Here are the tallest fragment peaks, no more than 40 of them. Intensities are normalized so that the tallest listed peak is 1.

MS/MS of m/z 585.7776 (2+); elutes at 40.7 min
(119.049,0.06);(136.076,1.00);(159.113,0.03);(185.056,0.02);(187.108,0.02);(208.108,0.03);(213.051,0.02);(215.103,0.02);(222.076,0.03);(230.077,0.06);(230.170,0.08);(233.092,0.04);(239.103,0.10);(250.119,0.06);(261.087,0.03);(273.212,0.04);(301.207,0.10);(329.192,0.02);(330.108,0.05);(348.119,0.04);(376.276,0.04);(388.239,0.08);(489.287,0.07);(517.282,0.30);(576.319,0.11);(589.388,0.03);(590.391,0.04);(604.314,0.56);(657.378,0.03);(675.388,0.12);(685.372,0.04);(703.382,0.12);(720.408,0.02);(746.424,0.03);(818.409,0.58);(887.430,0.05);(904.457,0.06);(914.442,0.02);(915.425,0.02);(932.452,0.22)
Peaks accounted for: {"imm(Y)": 136.076, "internal SV-CO": 159.113, "internal SV": 187.108, "internal VD": 215.103, "internal DN": 230.077, "whole tag": 230.170, "y2": 239.103, "a1": 273.212, "b1": 301.207, "b2": 388.239, "a3": 489.287, "b3": 517.282, "a4": 576.319, "b4": 604.314, "a5": 675.388, "b5-H2O": 685.372, "b5": 703.382, "b6": 818.409, "a7": 904.457, "b7-H2O": 914.442, "b7-NH3": 915.425, "b7": 932.452}
First choice: (tmt)-ASESVDNYG
Confidence in the match: 0.99
Other possibilities: -
Modified residues: a TMT 6/10/11-plex tag on the N-terminus
Chemical formula: C46[13C]4H76N11[15N]O20
Theoretical neutral mass: 1169.5403 Da
Matched intensity: 85%
Backbone bonds with an ion: 7 of 8
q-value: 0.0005
Peptide ends: one end was not made by the enzyme
Residues whose order the peaks leave open: Y8-G9

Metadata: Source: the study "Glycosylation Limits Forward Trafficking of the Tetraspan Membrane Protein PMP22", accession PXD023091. Sample from Homo sapiens. Experimental condition: strain: HEK293; material: cell lysate; treatment: anti-myc co-immunoprecipitation (PMP22 bait); extract: anti-myc immunoprecipitate; method: TMT 6-plex, MudPIT LC-MS/MS. The proteins had been digested by trypsin. Peptide fragmentation: HCD.